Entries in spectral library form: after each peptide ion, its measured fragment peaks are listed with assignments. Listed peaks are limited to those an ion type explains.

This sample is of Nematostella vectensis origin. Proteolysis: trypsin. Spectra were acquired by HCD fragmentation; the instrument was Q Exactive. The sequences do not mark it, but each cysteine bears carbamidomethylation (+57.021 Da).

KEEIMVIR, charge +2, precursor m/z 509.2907
72.08 : 19 (V immonium)
84.04 : 26 (E-H2O immonium)
84.08 : 100 (K-NH3 immonium)
86.10 : 72 (L/I immonium)
101.11 : 8 (a1+)
102.06 : 11 (E immonium)
104.05 : 3 (M immonium)
158.09 : 4 (y1-NH3+)
175.12 : 20 (y1+)
240.13 : 14 (b2-H2O+)
241.12 : 4 (b2-NH3+)
258.15 : 6 (b2+)
288.20 : 3 (y2+)
387.27 : 4 (y3+)
500.78 : 15 (precursor-NH3++)
518.31 : 10 (y4+)
631.40 : 13 (y5+)
760.44 : 25 (y6+)
889.48 : 25 (y7+)
Est. probability: 99%

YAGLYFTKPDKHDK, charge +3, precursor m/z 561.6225
120.08 : 24 (F immonium)
129.10 : 65 (y1-H2O+)
130.09 : 11 (y1-NH3+)
136.08 : 100 (Y immonium)
147.11 : 14 (y1+)
207.11 : 38 (a2+)
235.11 : 16 (b2+)
262.14 : 4 (y2+)
292.13 : 9 (b3+)
334.18 : 4 (internal GLY)
399.19 : 8 (y3+)
639.83 : 5 (y10++)
715.88 : 4 (y12-H2O++)
724.88 : 18 (y12++)
739.37 : 13 (y6+)
760.39 : 10 (y13++)
968.52 : 4 (y8+)
Est. probability: 99%